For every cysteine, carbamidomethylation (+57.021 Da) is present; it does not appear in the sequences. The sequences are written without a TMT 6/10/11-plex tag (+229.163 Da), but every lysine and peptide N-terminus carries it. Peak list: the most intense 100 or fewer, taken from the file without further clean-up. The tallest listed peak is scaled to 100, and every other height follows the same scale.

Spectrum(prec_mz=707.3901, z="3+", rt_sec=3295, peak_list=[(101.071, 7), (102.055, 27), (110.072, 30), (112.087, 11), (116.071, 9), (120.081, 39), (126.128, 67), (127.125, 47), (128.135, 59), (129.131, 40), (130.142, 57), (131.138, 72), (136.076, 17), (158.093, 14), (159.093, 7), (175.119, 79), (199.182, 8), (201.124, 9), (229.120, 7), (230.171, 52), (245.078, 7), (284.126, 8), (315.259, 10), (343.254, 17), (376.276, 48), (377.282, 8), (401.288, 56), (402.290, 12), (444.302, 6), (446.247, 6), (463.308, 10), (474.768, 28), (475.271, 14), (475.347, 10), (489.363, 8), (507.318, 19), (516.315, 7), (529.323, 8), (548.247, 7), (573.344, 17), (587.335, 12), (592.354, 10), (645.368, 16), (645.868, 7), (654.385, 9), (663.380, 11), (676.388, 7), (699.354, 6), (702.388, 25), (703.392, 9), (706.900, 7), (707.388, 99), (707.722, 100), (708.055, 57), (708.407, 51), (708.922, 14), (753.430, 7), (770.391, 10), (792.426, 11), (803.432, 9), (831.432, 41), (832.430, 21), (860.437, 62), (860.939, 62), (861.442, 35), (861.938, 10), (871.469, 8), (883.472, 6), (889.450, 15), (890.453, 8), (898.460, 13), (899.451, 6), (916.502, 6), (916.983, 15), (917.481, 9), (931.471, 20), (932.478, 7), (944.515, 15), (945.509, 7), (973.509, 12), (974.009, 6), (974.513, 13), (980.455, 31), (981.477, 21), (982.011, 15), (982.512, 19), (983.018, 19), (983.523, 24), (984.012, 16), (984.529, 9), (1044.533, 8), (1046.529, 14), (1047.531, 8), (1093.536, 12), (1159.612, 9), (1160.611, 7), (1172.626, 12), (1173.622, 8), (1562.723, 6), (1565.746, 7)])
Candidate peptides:
- LTEEELLDREFDLLR | 0.99
Calculated mass: 2119.1364 Da; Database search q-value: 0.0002; Taxon: Homo sapiens; Precursor neutral mass: 2119.148 Da
Matched peaks:
mz,ion
102.055,Imm-E
112.087,Imm-R-NH3
120.081,Imm-F
126.128,tag reporter
127.125,tag reporter
128.135,tag reporter
129.131,tag reporter
130.142,tag reporter
131.138,tag reporter
158.093,y1-NH3+
175.119,y1+
201.124,int. LD-CO
229.120,int. LD
230.171,intact tag
315.259,a1+
343.254,b1+
401.288,y3+
402.290,y3+ isotope
444.302,b2+
474.768,y7++
475.271,y7++ isotope
516.315,y4+
548.247,int. DREF
573.344,b3+
645.368,y10++
645.868,y10++ isotope
663.380,y5+
702.388,b4+
703.392,b4+ isotope
707.388,precursor+++
707.722,precursor+++ isotope
708.055,precursor+++ 2nd isotope
792.426,y6+
803.432,a5+
831.432,b5+
832.430,b5+ isotope
860.437,b12++
860.939,b12++ isotope
861.442,b12++ 2nd isotope
861.938,b12++ 3rd isotope
889.450,y14++
916.983,b13++
917.481,b13++ isotope
944.515,b6+
1046.529,y8-NH3+
1047.531,y8-NH3+ isotope
1159.612,y9-NH3+
1160.611,y9-NH3+ isotope
1172.626,b8+
1173.622,b8+ isotope

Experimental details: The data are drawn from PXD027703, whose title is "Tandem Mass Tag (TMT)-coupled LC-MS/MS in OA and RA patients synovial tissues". Sample origin: Homo sapiens. Recorded for this sample: run type: fraction series; material: synovial tissue; mixed groups: rheumatoid arthritis pools and osteoarthritis pools; extract: high pH reversed-phase peptide fraction. Digestion protease: trypsin. Fragmentation: HCD; instrument: Q Exactive.